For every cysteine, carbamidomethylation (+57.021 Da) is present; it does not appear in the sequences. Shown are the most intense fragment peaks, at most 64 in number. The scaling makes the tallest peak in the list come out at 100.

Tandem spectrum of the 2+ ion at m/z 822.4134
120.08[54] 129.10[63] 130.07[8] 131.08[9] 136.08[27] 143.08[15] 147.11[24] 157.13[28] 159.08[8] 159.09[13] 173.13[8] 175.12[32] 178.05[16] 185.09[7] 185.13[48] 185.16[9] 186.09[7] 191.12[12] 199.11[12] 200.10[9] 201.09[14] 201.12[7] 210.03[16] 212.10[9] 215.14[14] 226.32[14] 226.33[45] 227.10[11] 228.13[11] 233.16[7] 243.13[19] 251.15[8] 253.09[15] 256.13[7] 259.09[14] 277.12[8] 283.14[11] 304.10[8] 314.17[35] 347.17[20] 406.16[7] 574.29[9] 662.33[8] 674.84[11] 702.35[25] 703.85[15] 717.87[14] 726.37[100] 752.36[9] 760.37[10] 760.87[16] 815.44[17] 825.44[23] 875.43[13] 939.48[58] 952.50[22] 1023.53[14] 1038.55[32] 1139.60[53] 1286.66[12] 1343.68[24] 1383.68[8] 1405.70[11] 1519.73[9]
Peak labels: 175.12 [y(1) +R], 726.37 [y(6)], 825.44 [y(7) +V], 939.48 [y(8) +N], 1038.55 [y(9) +V], 1139.60 [y(10) +T], 1286.66 [y(11) +F], 1343.68 [y(12) +G], 143.08 [b(2) +AA], 200.10 [b(3) +G], 283.14 [b(4)-H2O], 120.08 [immonium F], 159.09 [immonium W]
Candidates:
* AAGTGFTVNVPWNGPR - probable
Monoisotopic mass: 1642.8216 Da | Precursor error: -5.7 ppm | Matched intensity: 36% | Bond coverage: 10 of 15 | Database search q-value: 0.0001 | Protein match: Protein deacetylase HDAC6 (Hdac6, A0A8I6GM68) | Neutral mass: 1642.812 Da | Stretches of unproven order: P11-P15

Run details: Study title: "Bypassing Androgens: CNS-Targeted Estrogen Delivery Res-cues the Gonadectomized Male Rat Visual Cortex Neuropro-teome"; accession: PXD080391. The sample is from Rattus norvegicus. Experimental condition: strain: Brown Norway; material: visual cortex. Proteins were proteolysed with trypsin. The mass spectrometer was Orbitrap Exploris 480.